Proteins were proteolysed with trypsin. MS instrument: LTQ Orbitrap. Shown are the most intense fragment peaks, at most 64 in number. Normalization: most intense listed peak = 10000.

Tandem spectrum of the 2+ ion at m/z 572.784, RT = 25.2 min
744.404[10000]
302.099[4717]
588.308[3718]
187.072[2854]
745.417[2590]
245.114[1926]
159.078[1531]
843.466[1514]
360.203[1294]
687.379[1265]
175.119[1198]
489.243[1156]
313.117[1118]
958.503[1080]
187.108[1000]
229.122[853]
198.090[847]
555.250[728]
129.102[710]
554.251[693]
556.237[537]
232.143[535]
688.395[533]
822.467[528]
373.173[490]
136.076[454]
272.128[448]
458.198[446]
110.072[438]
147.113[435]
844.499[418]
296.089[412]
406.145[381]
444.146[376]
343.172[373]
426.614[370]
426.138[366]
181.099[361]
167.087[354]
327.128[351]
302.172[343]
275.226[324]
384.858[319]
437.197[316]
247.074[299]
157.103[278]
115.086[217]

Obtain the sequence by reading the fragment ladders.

For precursor m/z 572.784 and charge 2+: neutral mass 1143.553 Da.

y fragments, read from the C-terminus, starting with one water and one proton (19.018):
y1 175.119: +156.101 = R
y3 360.203: +185.084 = a mass that would fit A + N, or G + Q
y4 489.243: +129.040 = E
y5 588.308: +99.065 = V
y6 687.379: +99.071 = V
y7 744.404: +57.025 = G
y8 843.466: +99.062 = V
y9 958.503: +115.037 = D
How far from the last y ion to MH+? 186.06 = a mass that would fit A + D, or E + G

b ions: N-terminus first, starting mass one proton (1.007):
b 187.072: +186.065 = a mass that would fit W, or A + D, or E + G
b 302.099: +115.027 = D

Result: <gap 186.065>DVGVVE<gap 185.084>R, incomplete where a mass is shown.

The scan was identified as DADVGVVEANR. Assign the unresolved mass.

186.065 = DA (calculated 186.064)
185.084 = AN (calculated 185.080)
The whole peptide comes to 1143.552 Da, against 1143.553 measured.

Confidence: 99%
Interpreted peaks: 175.12 -> y1+, 360.20 -> y3+, 489.24 -> y4+, 588.31 -> y5+, 687.38 -> y6+, 744.40 -> y7+, 843.47 -> y8+, 958.50 -> y9+, 187.07 -> b2+, 302.10 -> b3+, 343.17 -> y3-NH3+, 159.08 -> a2+